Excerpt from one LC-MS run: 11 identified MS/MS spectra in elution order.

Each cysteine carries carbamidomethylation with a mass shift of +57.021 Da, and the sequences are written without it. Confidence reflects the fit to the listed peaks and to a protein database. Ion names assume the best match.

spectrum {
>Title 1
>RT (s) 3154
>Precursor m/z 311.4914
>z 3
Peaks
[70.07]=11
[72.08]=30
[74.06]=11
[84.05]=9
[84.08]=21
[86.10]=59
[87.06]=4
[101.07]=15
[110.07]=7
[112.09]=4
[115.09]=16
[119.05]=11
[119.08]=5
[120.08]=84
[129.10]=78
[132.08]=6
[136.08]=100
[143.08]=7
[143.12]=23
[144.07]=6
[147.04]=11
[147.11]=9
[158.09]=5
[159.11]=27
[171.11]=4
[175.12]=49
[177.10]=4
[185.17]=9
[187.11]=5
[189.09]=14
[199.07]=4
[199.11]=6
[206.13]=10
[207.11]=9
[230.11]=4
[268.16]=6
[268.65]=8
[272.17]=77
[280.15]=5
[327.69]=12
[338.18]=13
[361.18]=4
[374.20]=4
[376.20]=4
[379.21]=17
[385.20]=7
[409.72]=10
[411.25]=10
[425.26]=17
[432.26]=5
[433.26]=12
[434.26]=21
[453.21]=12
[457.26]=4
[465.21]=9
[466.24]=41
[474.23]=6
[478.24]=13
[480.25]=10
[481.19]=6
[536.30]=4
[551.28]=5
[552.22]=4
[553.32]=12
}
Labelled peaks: imm. T 74.06 | imm. Q-NH3 84.05 | imm. L/I 86.10 | imm. Q 101.07 | imm. H 110.07 | imm. R-NH3 112.09 | imm. Y 136.08 | y1-NH3 158.09 | y1 175.12 | y4-NH3²⁺ 268.65 | y5²⁺ 327.69 | y6-H2O²⁺ 376.20 | internal QIH 379.21 | y6²⁺ 385.20 | y3 425.26 | y4-NH3 536.30 | y4 553.32
Best candidate: YDTQIHR
Certainty: secure

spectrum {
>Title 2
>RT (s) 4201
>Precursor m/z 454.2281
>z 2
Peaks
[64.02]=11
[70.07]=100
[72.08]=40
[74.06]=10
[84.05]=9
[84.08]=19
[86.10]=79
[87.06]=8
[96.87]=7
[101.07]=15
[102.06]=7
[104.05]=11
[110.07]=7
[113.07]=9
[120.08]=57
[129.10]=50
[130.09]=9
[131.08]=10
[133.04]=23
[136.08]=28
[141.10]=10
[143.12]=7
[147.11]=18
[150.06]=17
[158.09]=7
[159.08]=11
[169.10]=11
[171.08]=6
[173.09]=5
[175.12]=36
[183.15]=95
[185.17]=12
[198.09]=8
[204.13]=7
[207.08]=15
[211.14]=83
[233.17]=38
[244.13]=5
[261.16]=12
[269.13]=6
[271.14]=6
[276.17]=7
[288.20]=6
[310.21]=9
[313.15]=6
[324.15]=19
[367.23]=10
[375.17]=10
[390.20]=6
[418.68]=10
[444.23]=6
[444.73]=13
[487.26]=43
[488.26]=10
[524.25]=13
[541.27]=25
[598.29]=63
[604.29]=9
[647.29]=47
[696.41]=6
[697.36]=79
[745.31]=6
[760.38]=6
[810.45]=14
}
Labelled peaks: imm. P 70.07 | imm. Q-NH3 84.05 | imm. L/I 86.10 | imm. Q 101.07 | imm. F 120.08 | imm. C(cam) 133.04 | y1-NH3 158.09 | y1 175.12 | a2 233.17 | y4²⁺ 244.13 | b2 261.16 | internal PQS 313.15 | y5²⁺ 324.15 | y4 487.26 | y5 647.29 | y6 760.38
Best candidate: FLCPQSR
Certainty: probable

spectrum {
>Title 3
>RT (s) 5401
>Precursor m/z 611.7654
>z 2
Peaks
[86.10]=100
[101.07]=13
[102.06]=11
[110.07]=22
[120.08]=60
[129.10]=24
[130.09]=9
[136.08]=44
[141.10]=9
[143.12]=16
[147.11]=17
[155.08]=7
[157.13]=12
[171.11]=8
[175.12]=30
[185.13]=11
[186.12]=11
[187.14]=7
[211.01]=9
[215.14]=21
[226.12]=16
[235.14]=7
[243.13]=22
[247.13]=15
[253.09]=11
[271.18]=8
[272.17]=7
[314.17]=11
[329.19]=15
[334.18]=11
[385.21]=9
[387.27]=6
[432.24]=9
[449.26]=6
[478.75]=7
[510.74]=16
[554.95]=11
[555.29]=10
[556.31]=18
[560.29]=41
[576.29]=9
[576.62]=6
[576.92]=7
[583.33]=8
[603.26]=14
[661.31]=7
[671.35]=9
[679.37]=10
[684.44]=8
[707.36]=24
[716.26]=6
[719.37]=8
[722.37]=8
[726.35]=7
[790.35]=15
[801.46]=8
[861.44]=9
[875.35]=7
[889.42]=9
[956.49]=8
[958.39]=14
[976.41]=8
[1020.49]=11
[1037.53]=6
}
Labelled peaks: imm. L/I 86.10 | imm. E 102.06 | a2 215.14 | b2 243.13 | y2 247.13 | b3 314.17 | b4 385.21 | parent-NH3²⁺ 603.26 | b9 875.35 | b10-H2O 958.39 | b10 976.41
Best candidate: IEAAGGSCETLD
Certainty: probable

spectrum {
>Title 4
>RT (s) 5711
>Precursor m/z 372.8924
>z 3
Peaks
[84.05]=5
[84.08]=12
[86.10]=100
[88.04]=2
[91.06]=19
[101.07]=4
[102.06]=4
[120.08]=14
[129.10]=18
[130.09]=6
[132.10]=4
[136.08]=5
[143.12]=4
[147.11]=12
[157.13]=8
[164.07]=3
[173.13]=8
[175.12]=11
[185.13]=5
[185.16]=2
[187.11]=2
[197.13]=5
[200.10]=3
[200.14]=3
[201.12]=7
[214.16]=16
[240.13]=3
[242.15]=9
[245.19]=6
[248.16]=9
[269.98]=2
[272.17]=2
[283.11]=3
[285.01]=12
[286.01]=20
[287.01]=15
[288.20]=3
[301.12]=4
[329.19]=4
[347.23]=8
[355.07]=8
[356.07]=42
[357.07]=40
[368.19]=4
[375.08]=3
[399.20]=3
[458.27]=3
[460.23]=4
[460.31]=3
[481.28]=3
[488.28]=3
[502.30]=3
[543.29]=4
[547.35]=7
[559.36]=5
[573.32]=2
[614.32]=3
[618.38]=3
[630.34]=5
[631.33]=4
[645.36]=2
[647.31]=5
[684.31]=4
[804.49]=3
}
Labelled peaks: imm. E-H2O 84.05 | imm. K-NH3 84.08 | imm. L/I 86.10 | a1 102.06 | y1-H2O 129.10 | y1-NH3 130.09 | y1 147.11 | b2-H2O 240.13 | internal GAL 242.15 | y2 248.16 | y3 347.23 | b4-H2O 368.19 | y4 460.31 | b5-H2O 481.28 | y5 547.35 | y6 618.38
Best candidate: EKGALASLVTK
Certainty: secure

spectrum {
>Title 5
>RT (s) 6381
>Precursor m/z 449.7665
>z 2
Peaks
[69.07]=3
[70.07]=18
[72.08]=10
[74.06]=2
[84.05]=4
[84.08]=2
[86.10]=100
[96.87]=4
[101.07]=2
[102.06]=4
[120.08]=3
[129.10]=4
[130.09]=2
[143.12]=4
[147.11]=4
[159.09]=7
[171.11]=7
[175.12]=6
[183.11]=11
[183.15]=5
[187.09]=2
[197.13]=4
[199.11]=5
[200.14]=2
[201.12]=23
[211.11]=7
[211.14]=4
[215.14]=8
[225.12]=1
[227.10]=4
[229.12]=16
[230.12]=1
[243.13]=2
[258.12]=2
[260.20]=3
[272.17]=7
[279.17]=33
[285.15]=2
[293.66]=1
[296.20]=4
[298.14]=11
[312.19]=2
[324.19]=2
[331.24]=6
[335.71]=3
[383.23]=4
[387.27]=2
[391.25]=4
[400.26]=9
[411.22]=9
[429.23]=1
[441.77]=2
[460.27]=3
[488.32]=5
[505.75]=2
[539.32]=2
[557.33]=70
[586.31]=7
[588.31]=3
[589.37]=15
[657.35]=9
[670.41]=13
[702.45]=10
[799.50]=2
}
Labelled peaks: imm. P 70.07 | imm. V 72.08 | imm. E-H2O 84.05 | imm. K-NH3 84.08 | imm. L/I 86.10 | a1 102.06 | y1-H2O 129.10 | y1-NH3 130.09 | y1 147.11 | internal IP-CO 183.15 | internal PE-CO 199.11 | a2 201.12 | b2-H2O 211.11 | internal IP 211.14 | internal PE 227.10 | b2 229.12 | y2 260.20 | y5²⁺ 279.17 | internal PEA 298.14 | b3-H2O 324.19 | y3 331.24 | y6²⁺ 335.71 | internal IPEA 411.22 | y4 460.27 | y5-H2O 539.32 | y5 557.33 | y6 670.41
Best candidate: EVIPEALK
Certainty: secure

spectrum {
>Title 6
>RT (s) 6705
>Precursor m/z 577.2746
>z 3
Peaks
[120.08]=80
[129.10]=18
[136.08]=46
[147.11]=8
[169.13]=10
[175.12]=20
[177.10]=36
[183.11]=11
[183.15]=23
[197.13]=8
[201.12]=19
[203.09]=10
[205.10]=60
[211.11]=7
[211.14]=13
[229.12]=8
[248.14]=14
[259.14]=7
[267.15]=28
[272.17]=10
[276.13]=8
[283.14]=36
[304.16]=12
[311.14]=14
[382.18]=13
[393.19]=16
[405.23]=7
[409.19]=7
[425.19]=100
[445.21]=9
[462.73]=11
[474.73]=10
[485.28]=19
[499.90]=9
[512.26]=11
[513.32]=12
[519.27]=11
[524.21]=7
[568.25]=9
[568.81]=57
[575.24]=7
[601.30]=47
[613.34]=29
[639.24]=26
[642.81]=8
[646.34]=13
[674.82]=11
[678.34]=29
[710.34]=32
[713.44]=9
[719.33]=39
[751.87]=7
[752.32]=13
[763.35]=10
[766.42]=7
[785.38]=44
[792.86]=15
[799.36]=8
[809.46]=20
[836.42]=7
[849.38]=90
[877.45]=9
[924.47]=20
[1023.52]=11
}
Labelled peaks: imm. F 120.08 | imm. Y 136.08 | y1 175.12 | a2 283.14 | b2 311.14 | b3 382.18 | y10²⁺ 601.30 | y11²⁺ 674.82 | y12-CH4SO²⁺ 678.34 | y12²⁺ 710.34
Best candidate: YFAM(+15.99)PPM(+15.99)SLEEARR
Certainty: probable
Looks chimeric with: GFVPIDDSM(+15.99)R, 2+, precursor 576.77. Ions: b2 205.10 | b3 304.16 | y3 409.19 | y4 524.21 | y5 639.24 | y6 752.32 | y7 849.38

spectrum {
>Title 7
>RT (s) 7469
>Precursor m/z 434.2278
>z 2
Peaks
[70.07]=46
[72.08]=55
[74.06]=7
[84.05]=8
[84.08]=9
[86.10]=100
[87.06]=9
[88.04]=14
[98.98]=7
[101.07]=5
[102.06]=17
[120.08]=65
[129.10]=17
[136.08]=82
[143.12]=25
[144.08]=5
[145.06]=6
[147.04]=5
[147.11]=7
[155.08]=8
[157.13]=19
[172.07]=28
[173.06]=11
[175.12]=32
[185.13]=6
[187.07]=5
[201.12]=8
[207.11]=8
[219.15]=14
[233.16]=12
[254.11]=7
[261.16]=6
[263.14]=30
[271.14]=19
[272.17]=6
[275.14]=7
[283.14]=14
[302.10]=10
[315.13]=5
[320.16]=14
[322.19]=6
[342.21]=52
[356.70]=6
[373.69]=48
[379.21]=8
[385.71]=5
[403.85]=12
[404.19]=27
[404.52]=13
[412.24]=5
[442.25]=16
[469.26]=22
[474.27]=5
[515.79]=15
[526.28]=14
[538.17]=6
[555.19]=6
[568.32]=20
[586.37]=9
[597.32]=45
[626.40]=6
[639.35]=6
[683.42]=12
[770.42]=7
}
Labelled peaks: imm. V 72.08 | a1 87.06 | imm. F 120.08 | a2 144.08 | b2 172.07 | y1 175.12 | b3-NH3 254.11 | b3 271.14 | y3 379.21 | y4 526.28 | y5 597.32
Best candidate: NGVAFFGR
Certainty: secure

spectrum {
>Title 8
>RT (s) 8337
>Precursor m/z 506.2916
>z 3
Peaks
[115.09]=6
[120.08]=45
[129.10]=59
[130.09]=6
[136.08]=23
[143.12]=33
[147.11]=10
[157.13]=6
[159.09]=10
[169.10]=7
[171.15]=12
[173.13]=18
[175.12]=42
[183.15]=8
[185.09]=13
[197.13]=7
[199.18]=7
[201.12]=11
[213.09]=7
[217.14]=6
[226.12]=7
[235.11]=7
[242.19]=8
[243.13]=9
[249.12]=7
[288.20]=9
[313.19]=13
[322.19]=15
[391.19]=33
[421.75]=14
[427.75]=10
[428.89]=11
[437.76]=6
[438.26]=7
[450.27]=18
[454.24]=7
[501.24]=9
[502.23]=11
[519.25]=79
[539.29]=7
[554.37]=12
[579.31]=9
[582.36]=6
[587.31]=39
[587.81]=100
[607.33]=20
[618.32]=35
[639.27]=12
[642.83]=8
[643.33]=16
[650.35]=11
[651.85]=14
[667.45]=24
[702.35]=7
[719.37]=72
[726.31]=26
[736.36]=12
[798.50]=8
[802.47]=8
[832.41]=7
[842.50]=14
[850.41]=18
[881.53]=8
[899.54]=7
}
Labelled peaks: y1 175.12 | b2 242.19 | internal LAQ 313.19 | y3 391.19 | y4-H2O 501.24 | y4-NH3 502.23 | y4 519.25 | b5 554.37 | y5 618.32 | b6 667.45 | y6 719.37 | b7 798.50 | y7-H2O 832.41 | y7 850.41 | b8-H2O 881.53 | b8 899.54
Best candidate: IKLAQLMTVQSER
Certainty: secure

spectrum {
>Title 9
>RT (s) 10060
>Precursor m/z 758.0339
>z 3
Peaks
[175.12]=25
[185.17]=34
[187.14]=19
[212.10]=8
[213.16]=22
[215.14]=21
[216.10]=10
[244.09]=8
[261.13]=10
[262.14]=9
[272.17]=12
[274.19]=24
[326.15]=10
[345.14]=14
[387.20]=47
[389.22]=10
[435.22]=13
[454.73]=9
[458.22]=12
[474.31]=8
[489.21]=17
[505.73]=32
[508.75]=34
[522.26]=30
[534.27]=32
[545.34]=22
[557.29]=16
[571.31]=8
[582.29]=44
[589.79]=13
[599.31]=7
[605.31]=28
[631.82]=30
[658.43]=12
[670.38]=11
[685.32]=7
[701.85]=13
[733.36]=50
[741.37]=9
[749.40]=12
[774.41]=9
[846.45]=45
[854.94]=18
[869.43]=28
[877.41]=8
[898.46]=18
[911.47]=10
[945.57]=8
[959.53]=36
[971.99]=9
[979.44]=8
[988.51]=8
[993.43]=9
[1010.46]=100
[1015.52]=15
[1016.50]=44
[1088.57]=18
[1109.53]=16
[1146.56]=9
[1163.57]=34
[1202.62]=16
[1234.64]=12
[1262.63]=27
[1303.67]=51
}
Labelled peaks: y2 262.14 | internal PNN 326.15 | internal PYK 389.22 | b7²⁺ 435.22 | internal PNNY 489.21 | y8²⁺ 505.73 | b8²⁺ 508.75 | y4 522.26 | b9²⁺ 582.29 | b10²⁺ 631.82 | y5 685.32 | b6 741.37 | b7 869.43 | y8-NH3 993.43 | y8 1010.46 | b8 1016.50 | y9 1109.53 | b9 1163.57 | a10 1234.64 | b10 1262.63
Best candidate: RPPFNEQFFVPNNYPYKD
Certainty: probable

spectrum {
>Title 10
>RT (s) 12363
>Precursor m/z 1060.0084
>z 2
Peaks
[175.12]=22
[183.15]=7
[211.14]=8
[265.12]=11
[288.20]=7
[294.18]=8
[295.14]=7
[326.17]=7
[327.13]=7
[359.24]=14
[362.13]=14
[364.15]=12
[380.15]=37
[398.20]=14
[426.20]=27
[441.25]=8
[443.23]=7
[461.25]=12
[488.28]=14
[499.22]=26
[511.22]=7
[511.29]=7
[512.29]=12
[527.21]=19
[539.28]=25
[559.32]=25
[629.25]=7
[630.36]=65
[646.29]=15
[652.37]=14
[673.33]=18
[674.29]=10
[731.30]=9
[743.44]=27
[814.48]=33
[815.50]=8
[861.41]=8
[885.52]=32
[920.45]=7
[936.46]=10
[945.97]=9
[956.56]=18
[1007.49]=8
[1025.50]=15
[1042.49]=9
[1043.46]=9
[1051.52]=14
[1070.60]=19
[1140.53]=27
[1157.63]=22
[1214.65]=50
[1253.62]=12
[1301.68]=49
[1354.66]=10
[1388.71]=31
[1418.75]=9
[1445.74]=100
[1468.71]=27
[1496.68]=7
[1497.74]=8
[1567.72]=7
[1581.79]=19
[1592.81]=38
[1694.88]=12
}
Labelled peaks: y1 175.12 | b2 265.12 | y2 288.20 | internal FF 295.14 | y3 359.24 | b3-H2O 362.13 | internal TDF 364.15 | b3 380.15 | y4 488.28 | a4 499.22 | internal TDFF 511.22 | b4 527.21 | y5 559.32 | y6 630.36 | a5 646.29 | b5 674.29 | b6 731.30 | y7 743.44 | y8 814.48 | y9 885.52 | y10 956.56 | y11 1070.60 | y12 1157.63 | y13 1214.65 | y14 1301.68 | y15 1388.71 | y16 1445.74 | y17 1592.81
Best candidate: YTDFFGSSGSNAAAIAAEALR
Certainty: secure

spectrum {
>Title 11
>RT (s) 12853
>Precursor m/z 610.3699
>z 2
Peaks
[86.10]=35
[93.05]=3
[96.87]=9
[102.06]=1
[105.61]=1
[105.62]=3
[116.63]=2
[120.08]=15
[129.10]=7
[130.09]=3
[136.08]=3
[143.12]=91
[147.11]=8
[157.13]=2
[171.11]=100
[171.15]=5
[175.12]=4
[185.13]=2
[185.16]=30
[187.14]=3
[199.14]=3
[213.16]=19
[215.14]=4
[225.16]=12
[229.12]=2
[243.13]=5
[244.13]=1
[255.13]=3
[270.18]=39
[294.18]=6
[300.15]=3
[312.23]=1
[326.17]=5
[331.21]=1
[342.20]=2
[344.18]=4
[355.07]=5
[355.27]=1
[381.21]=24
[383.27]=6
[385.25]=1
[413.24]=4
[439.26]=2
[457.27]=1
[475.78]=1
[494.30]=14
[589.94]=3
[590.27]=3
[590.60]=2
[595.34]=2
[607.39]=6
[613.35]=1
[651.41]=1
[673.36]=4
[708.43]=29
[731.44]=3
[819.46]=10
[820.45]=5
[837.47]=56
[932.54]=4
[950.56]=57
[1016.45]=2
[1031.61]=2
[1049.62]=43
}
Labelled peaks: imm. L/I 86.10 | imm. E 102.06 | imm. F 120.08 | y1-H2O 129.10 | y1-NH3 130.09 | a2 143.12 | y1 147.11 | b2 171.11 | internal VV-CO 171.15 | internal VL-CO 185.16 | internal TL-CO 187.14 | internal VV 199.14 | internal VL 213.16 | internal TL 215.14 | internal LE 243.13 | b3 270.18 | y2 294.18 | internal VVL 312.23 | internal LET-H2O 326.17 | internal VLE 342.20 | internal LET 344.18 | a4 355.27 | y3 381.21 | b4 383.27 | internal LETL 457.27 | y8²⁺ 475.78 | y4 494.30 | b6-H2O 595.34 | y5 607.39 | b6 613.35 | y6 708.43 | y7-H2O 819.46 | y7-NH3 820.45 | y7 837.47 | y8-H2O 932.54 | y8 950.56 | y9-H2O 1031.61 | y9 1049.62
Best candidate: AVVLETLLSFK
Certainty: secure

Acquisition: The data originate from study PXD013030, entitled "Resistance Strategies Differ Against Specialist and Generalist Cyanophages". The sample: organism: Synechococcus; treatment: cyanophage infection. Digestion enzyme: trypsin. The instrument in this experiment was Q Exactive; ions were fragmented by HCD.